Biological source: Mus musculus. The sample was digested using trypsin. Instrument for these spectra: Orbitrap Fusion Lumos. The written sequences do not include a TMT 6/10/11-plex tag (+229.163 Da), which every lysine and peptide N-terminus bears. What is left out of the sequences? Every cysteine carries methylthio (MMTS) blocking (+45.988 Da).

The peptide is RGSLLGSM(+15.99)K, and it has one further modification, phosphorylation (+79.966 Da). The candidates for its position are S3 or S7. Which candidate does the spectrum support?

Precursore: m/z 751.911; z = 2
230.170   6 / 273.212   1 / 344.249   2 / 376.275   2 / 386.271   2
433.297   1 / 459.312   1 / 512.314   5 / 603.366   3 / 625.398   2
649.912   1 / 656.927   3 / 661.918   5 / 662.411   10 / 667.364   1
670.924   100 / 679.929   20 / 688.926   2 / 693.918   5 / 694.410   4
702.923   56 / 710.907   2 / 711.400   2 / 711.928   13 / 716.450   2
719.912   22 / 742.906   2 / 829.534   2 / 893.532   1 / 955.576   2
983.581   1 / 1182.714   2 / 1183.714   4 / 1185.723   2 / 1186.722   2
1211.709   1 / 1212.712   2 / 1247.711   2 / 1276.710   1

The evidence from y4 at 667.364 and y6 at 893.532 fits S3 and not S7. The answer is S3, corresponding to RGS(+79.97)LLGSM(+15.99)K.

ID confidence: confident, 99%
Peak annotations:
m/z 702.923: parent-98(2+)
m/z 719.912: parent-64(2+)
m/z 230.170: tag ion
m/z 512.314: b3-98
m/z 603.366: y4-64
m/z 386.271: b1
m/z 625.398: b4-98
m/z 829.534: y6-64
m/z 742.906: parent-18(2+)
m/z 376.275: y1
m/z 716.450: y5-64
m/z 893.532: y6
m/z 667.364: y4
m/z 459.312: y2-64